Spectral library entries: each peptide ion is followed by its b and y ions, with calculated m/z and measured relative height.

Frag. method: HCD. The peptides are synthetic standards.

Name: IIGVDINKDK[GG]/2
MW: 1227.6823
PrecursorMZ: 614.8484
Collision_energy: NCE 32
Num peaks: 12
227.175 330 b2+
261.156 130 y1+
284.197 250 b3+
376.183 110 y2+
504.278 230 y3+
558.306 90 y9++
618.321 390 y4+
731.405 180 y5+
846.432 539 y6+
945.500 180 y7+
1002.521 999 y8+
1115.605 100 y9+

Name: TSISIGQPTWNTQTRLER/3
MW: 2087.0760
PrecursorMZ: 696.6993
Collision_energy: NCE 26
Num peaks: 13
175.119 10 y1+
189.087 70 b2+
302.171 20 b3+
389.203 50 b4+
652.839 10 y10++
701.365 470 y11++
765.395 100 y12++
793.905 999 y13++
850.447 260 y14++
885.468 40 b9+
893.963 759 y15++
950.505 160 y16++
994.021 20 y17++

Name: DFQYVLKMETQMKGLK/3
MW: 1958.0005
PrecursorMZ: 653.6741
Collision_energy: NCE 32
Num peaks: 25
147.113 270 y1+
260.197 80 y2+
263.103 549 b2+
317.218 360 y3+
391.161 400 b3+
403.234 100 y7++
445.313 150 y4+
467.755 30 y8++
533.275 90 y9++
554.225 170 b4+
576.354 170 y5+
597.323 569 y10++
653.865 679 y11++
703.399 490 y12++
704.412 260 y6+
784.931 999 y13++
805.460 330 y7+
848.960 400 y14++
934.503 290 y8+
1025.512 40 b8+
1065.543 519 y9+
1154.555 30 b9+
1193.638 230 y10+
1306.722 130 y11+
1405.791 30 y12+

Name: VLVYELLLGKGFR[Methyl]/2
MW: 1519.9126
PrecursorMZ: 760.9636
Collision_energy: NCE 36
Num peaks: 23
189.135 130 y1+
213.160 999 b2+
312.228 230 b3+
336.203 20 y2+
346.216 20 y6++
393.224 110 y3+
402.758 40 y7++
459.300 50 y8++
475.292 20 b4+
521.319 100 y4+
523.821 40 y9++
578.341 669 y5+
604.334 60 b5+
605.353 130 y10++
654.887 50 y11++
691.425 609 y6+
711.429 20 y12++
717.418 50 b6+
804.509 500 y7+
917.593 450 y8+
1046.636 440 y9+
1209.699 669 y10+
1308.767 260 y11+

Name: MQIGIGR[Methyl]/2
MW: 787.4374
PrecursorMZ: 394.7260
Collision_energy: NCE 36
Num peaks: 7
189.135 340 y1+
246.156 230 y2+
260.106 400 b2+
359.240 80 y3+
416.262 999 y4+
529.346 969 y5+
657.404 150 y6+

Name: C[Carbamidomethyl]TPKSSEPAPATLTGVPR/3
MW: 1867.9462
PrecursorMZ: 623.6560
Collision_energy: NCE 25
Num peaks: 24
262.086 130 b2+
272.172 70 y2+
371.240 40 y3+
395.674 20 b7++
428.262 270 y4+
444.200 270 b8++
456.269 999 y9++
479.719 210 b9++
528.245 90 b10++
529.309 360 y5+
540.314 70 y11++
563.763 70 b11++
614.287 110 b12++
642.393 170 y6+
670.829 40 b13++
721.353 50 b14++
743.441 230 y7+
790.340 170 b7+
804.441 90 y16++
814.478 100 y8+
911.531 450 y9+
958.430 589 b9+
982.568 20 y10+
1126.520 20 b11+

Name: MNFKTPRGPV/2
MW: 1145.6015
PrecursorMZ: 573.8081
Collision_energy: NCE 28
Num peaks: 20
215.139 30 y2+
246.091 579 b2+
272.160 20 y3+
377.732 50 y7++
393.159 190 b3+
428.262 30 y4+
438.231 40 b7++
451.266 340 y8++
466.742 10 b8++
508.288 420 y9++
515.269 20 b9++
521.254 70 b4+
525.314 649 y5+
622.302 150 b5+
626.362 999 y6+
754.457 619 y7+
875.456 20 b7+
901.525 420 y8+
932.477 20 b8+
1015.568 90 y9+

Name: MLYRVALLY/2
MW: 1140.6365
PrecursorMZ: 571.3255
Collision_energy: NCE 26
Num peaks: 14
182.081 599 y1+
245.132 80 b2+
295.165 330 y2+
367.705 90 b6++
408.249 20 y3+
424.247 160 b7++
480.789 60 b8++
564.296 40 b4+
663.365 30 b5+
734.402 210 b6+
847.486 999 b7+
897.519 200 y7+
960.570 669 b8+
1010.603 50 y8+

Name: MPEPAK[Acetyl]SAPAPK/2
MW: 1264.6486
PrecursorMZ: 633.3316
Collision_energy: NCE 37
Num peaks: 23
147.113 120 y1+
229.101 220 b2+
244.166 939 y2+
315.203 60 y3+
358.143 599 b3+
370.719 20 y7++
406.237 30 y8++
412.255 599 y4+
454.764 879 y9++
455.196 20 b4+
483.293 170 y5+
526.233 20 b5+
567.811 90 y11++
570.325 350 y6+
696.339 20 b6+
740.430 180 y7+
783.371 20 b7+
811.467 170 y8+
854.408 50 b8+
908.520 999 y9+
1022.498 30 b10+
1037.563 130 y10+
1134.615 100 y11+